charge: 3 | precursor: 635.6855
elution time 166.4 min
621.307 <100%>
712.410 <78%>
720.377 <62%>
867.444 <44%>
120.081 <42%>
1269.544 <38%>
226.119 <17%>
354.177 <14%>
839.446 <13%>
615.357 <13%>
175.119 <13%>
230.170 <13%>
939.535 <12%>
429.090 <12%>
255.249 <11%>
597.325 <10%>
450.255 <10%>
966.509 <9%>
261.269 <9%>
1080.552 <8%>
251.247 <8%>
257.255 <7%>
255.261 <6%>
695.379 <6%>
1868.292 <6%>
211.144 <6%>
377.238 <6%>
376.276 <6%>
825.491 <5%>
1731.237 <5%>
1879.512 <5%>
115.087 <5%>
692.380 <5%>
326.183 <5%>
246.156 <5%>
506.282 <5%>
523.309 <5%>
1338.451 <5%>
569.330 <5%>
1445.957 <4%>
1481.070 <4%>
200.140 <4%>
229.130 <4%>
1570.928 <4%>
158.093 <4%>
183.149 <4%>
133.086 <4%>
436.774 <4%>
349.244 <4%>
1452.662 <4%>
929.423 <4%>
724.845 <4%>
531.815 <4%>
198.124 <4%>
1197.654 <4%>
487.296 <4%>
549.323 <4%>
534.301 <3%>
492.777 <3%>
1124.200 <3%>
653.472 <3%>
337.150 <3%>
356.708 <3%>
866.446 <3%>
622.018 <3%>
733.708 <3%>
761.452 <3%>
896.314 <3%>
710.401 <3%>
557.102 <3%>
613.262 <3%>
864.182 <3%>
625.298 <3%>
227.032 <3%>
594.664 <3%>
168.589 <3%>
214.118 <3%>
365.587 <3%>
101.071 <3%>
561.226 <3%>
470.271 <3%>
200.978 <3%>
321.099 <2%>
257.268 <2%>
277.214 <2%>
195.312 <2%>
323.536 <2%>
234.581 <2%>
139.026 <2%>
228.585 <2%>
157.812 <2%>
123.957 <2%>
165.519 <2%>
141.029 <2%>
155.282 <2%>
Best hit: [+229.1629]-FEDVFVNIPQQLAR, probability 99%
Modifications: a TMT 6/10/11-plex tag on the N-terminus | Chemical formula: C85[13C]4H138N21[15N]O24 | Calculated monoisotopic mass: 1904.0359 Da | Precursor mass error: -0.6 ppm | Intensity explained: 63% | Precursor neutral mass: 1904.035 Da | Residues whose order the peaks leave open: Q11-L12
What each peak is: y1 (175.119), y2 (246.156), y4 (487.296), y5 (615.357), y6 (712.410), y6^2 (356.708), y7 (825.491), y8 (939.535), y8^2 (470.271), b1 (377.238), b2 (506.282), b3 (621.307), b4 (720.377), b5 (867.444), b6 (966.509), b7 (1080.552), y1-NH3 (158.093), y2-NH3 (229.130), y6-NH3 (695.379), a1 (349.244), a4 (692.380), a5 (839.446), internal IP-CO (183.149), internal PQ-CO (198.124), internal IP (211.144), internal VN (214.118), internal PQ (226.119), internal PQQ (354.177), Q immonium (101.071), F immonium (120.081), intact tag (230.170)

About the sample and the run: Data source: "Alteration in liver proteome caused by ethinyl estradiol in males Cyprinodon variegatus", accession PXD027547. The sample comes from Cyprinodon variegatus. Sample conditions: run type: fraction series; material: liver; sex: male; TMT mix: 5 ethinyl estradiol 100 ng/L pools and 5 solvent control (DMSO) pools; time: 7 days exposure. Protease used: trypsin. Measurements were performed with LTQ Orbitrap Elite as the instrument.